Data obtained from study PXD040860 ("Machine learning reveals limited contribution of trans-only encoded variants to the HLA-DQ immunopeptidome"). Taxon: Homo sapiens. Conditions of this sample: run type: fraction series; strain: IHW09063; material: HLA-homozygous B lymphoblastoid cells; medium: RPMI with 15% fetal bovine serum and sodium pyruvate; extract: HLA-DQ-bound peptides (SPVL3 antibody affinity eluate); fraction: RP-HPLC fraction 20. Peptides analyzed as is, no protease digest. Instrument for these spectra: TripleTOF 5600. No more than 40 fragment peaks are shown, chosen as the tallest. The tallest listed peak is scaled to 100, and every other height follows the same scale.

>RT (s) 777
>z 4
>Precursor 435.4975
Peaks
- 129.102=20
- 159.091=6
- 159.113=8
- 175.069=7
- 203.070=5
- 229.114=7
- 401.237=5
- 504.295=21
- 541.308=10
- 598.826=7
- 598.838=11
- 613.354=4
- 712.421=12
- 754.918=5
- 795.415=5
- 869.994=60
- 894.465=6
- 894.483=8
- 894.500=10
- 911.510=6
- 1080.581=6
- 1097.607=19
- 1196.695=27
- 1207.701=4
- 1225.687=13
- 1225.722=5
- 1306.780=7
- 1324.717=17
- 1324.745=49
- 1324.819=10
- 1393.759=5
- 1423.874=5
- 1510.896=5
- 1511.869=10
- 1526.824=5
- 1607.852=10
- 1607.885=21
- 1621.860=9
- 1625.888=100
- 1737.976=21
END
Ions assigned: imm(W) (159.09); int(DS-CO) (175.07); int(DS) (203.07); b2 (229.11); y13^3 (504.30); b9^2 (541.31); y10^2 (598.83); y12^2 (712.42); p^2 (869.99); y8-NH3 (894.48); y8 (911.51); y9-NH3 (1080.58); y9 (1097.61); y10 (1196.70); y11-H2O (1306.78); y11 (1324.75); y12 (1423.87); y13 (1510.90); y14-H2O (1607.85); b14 (1621.86); y14 (1625.89)
Peptide: IDSVKVWPRRPTGEV
Est. probability: 0.99
Molecular formula: C78H127N23O22; Calculated monoisotopic mass: 1737.9526 Da; Mass error: +4.8 ppm; Bonds covered: 9 of 14; Organism: Bos taurus; Measured neutral mass: 1737.961 Da